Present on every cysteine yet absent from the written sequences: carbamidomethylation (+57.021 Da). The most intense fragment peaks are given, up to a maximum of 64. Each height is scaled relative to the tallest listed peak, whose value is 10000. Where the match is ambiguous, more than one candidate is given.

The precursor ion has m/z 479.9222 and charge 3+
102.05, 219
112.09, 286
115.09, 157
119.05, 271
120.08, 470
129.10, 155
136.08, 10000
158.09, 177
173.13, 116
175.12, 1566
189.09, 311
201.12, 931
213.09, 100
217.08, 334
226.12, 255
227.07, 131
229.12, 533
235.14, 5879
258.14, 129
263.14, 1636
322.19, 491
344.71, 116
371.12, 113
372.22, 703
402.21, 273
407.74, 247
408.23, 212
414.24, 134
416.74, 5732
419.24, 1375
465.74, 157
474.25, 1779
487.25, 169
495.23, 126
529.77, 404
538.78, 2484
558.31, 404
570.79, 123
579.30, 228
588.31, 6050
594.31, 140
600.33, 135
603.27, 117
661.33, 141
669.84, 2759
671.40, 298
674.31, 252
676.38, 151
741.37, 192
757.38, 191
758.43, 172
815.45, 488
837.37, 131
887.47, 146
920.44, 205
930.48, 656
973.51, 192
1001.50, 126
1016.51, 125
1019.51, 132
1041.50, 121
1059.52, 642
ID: VYVEDGSLRPFR (99%)
PTMs: none | Intensity explained: 90% | Bonds covered: 9 of 11
Fragment annotation: 102.05 is E immonium, 112.09 is R-17 immonium, 120.08 is F immonium, 136.08 is Y immonium, 158.09 is y1-17, 173.13 is SL-28 internal, 175.12 is y1, 201.12 is SL internal, 229.12 is VE internal, 235.14 is a2, 258.14 is GSL internal, 263.14 is b2, 322.19 is y2, 344.71 is y5^2, 402.21 is y3-17, 407.74 is y7-18^2, 408.23 is y7-17^2, 414.24 is GSLR internal, 416.74 is y7^2, 419.24 is y3, 465.74 is y8-17^2, 474.25 is y8^2, 529.77 is y9-18^2, 538.78 is y9^2, 558.31 is y4-17, 579.30 is y10-18^2, 588.31 is y10^2, 661.33 is y11-17^2, 669.84 is y11^2, 671.40 is y5-17, 758.43 is y6-17, 815.45 is y7-17, 930.48 is y8-17, 1001.50 is b9-18, 1019.51 is b9, 1059.52 is y9-17

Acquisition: This sample is of Phaeodactylum tricornutum origin. The study follows the in vivo localisation of fluorescently tagged iron starvation induced proteins in the diatom Phaeodactylum tricornutum under different iron sources and iron status. A global proteomic analysis compared iron-deficient cells with iron-deficient cells exposed to the siderophore-analogue gallium-desferrichrome (Ga(III)-DFCH) to identify cellular responses to siderophores. Conditions of this sample: material: cells. The enzyme used for digestion was trypsin. Tandem mass spectra were obtained on Q Exactive Plus.